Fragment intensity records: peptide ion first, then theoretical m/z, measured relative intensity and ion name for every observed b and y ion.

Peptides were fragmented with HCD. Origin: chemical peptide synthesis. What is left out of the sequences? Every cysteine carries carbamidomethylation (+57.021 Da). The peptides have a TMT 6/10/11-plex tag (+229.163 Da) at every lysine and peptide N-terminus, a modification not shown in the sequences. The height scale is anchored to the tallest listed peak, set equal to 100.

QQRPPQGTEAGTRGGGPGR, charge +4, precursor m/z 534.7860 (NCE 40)
175.119[56] y1
193.611[2] y4²⁺
232.140[2] y2
321.698[34] b3²⁺
328.683[5] y7²⁺
329.193[15] y3
358.229[44] b1
379.207[5] y8²⁺
386.215[15] y4
407.718[2] y9²⁺
443.236[100] y5
466.568[12] y15³⁺
482.780[10] b6²⁺
486.287[27] b2
498.918[22] y16³⁺
500.258[90] y6
507.757[10] y11²⁺
511.291[10] b7²⁺
546.295[12] b13³⁺
550.952[5] y17³⁺
558.281[15] y12²⁺
561.815[20] b8²⁺
584.310[10] b15³⁺
586.792[56] y13²⁺
593.638[10] y18³⁺
603.317[56] b16³⁺
626.336[78] b9²⁺
650.821[24] y14²⁺
654.675[34] b18³⁺
661.854[29] b10²⁺
690.365[46] b11²⁺
699.348[73] y15²⁺
740.889[12] b12²⁺
747.874[68] y16²⁺

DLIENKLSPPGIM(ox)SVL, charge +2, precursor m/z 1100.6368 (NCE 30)
231.170[2] y2
345.197[22] b1
458.281[12] b2
465.238[4] y4
571.365[16] b3
686.416[50] b8²⁺
700.408[16] b4
732.396[13] y7
734.942[9] b9²⁺
783.469[6] b10²⁺
811.980[31] b11²⁺
814.451[8] b5
815.458[2] y13²⁺
829.449[100] y8
868.522[58] b12²⁺
916.481[8] y9
942.039[34] b13²⁺
985.555[35] b14²⁺
1035.089[39] b15²⁺
1171.709[17] b6
1284.793[28] b7
1371.825[81] b8
1468.878[2] b9
1500.866[3] y12
1622.952[2] b11
1629.908[3] y13
1736.036[2] b12

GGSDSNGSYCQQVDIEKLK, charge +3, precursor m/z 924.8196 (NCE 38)
344.213[9] b2
376.276[87] y1
423.812[34] y3²⁺
488.334[10] y4²⁺
489.360[45] y2
544.876[100] y5²⁺
546.272[93] b4
602.389[25] y6²⁺
633.304[14] b5
651.924[18] y7²⁺
715.953[11] y8²⁺
747.347[27] b6
779.982[12] y9²⁺
804.369[23] b7
846.618[23] y3
859.997[23] y10²⁺
891.401[56] b8
941.529[18] y11²⁺
975.660[33] y4
1054.464[36] b9
1088.744[20] y5
1114.093[11] y15²⁺
1203.771[45] y6
1214.495[15] b10
1302.840[22] y7
1342.553[13] b11
1430.898[11] y8

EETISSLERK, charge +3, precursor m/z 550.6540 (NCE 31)
266.692[100] y2²⁺
376.276[100] y1
581.853[100] y8²⁺
589.303[100] b3
646.375[100] y9²⁺
702.387[50] b4
789.419[50] b5
876.451[50] b6
1118.578[50] b8